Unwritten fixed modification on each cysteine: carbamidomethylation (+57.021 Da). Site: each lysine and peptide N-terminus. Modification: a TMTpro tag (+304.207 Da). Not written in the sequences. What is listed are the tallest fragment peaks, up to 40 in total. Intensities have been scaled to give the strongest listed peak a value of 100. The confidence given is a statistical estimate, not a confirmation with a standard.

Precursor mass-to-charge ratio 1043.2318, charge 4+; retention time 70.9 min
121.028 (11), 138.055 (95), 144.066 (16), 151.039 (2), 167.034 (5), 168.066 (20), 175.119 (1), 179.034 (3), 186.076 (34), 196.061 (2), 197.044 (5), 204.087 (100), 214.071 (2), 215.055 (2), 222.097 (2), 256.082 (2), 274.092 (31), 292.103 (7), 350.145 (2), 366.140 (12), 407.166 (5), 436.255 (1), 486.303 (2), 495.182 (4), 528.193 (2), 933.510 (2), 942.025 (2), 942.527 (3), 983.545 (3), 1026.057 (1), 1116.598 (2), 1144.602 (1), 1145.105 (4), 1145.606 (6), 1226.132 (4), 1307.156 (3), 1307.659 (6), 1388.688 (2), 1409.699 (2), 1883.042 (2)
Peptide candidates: no reliable match
Precursor neutral mass: 4168.898 Da

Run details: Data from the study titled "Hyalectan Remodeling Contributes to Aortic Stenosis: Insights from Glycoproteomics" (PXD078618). Derived from Homo sapiens. Recorded for this sample: material: aortic valve leaflet; extract: guanidine HCl extract, glycopeptide enriched (HILIC-Z); multiplexed groups: control valve, noncalcified and calcified regions of diseased valve, pooled reference. Enzymatic digestion was performed using trypsin. Note that the data were acquired on Orbitrap Ascend with HCD fragmentation.